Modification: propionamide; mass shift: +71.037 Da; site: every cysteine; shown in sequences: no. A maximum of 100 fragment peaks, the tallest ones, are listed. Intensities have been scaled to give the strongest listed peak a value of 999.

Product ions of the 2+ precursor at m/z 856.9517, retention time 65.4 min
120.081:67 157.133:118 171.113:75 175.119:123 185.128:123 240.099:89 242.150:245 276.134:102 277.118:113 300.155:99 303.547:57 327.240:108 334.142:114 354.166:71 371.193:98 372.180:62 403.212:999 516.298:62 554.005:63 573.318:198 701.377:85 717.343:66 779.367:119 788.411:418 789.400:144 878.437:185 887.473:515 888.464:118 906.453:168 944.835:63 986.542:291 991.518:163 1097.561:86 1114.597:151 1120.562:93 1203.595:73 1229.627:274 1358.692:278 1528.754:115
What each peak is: 175.119 = y1 +R; 403.212 = y3 +PM; 516.298 = y4 +I; 573.318 = y5 +G; 701.377 = y6 +Q; 788.411 = y7 +S; 887.473 = y8 +V; 986.542 = y9 +V; 1114.597 = y10 +Q; 1229.627 = y11 +D; 1358.692 = y12 +E; 1528.754 = y14 +GL; 185.128 = b2 +AI; 242.150 = b3 +G; 1097.561 = y10-NH3; 157.133 = a2; 171.113 = internal IG; 300.155 = internal GLE
Best candidate: AIGLEDQVVSQGIPMR
Match probability: 0.99
Competing matches: none
PTMs: none
Formula: C73H125N21O24S
Calculated monoisotopic mass: 1711.8927 Da
Intensity explained: 67%
Bonds covered: 13 of 15
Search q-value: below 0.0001
From protein: Kynurenine 3-monooxygenase (KMO, A0A3Q1M294)
Residues: 68-83

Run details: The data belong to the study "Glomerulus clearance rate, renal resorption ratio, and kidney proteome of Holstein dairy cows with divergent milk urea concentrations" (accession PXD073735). Taxon: Bos taurus. Sample conditions: strain: German Holstein; material: kidney cortex and medulla; medium: total mixed ration, 15% crude protein. The digest was prepared with trypsin. Source instrument: Q Exactive HF.